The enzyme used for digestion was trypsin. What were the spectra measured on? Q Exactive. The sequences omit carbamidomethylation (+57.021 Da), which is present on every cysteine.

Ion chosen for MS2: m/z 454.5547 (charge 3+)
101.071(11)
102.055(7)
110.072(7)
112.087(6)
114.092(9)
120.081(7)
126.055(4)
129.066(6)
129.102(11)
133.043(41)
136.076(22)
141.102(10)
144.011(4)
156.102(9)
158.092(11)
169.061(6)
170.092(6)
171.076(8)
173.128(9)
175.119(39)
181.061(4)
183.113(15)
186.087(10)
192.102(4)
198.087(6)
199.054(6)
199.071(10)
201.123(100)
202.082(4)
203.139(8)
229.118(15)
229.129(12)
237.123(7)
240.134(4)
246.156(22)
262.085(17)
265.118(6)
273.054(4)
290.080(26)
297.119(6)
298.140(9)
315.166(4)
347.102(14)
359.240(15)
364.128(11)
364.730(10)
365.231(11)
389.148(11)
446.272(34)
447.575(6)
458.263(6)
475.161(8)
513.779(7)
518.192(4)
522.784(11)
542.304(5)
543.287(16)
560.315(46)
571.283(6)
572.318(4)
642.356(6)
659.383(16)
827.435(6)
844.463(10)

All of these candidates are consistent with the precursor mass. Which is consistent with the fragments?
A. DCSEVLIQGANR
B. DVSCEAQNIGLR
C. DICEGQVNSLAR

Choose C, DICEGQVNSLAR. Ion types: b and y; matched: 1 for A, 1 for B and 10 for C.

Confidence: 0.99
Identified fragments: 175.12: y1; 246.16: y2; 359.24: y3; 446.27: y4; 560.32: y5; 659.38: y6; 844.46: y8; 229.12: b2; 389.15: b3; 518.19: b4; 158.09: y1-17; 229.13: y2-17; 542.30: y5-18; 543.29: y5-17; 642.36: y6-17; 827.44: y8-17; 201.12: a2; 186.09: internal GQ; 202.08: internal NS; 262.09: internal CE-28; 290.08: internal CE; 315.17: internal NSL; 347.10: internal CEG; 475.16: internal CEGQ; 101.07: imm. Q; 102.06: imm. E; 112.09: imm. R-17; 133.04: imm. C(cam)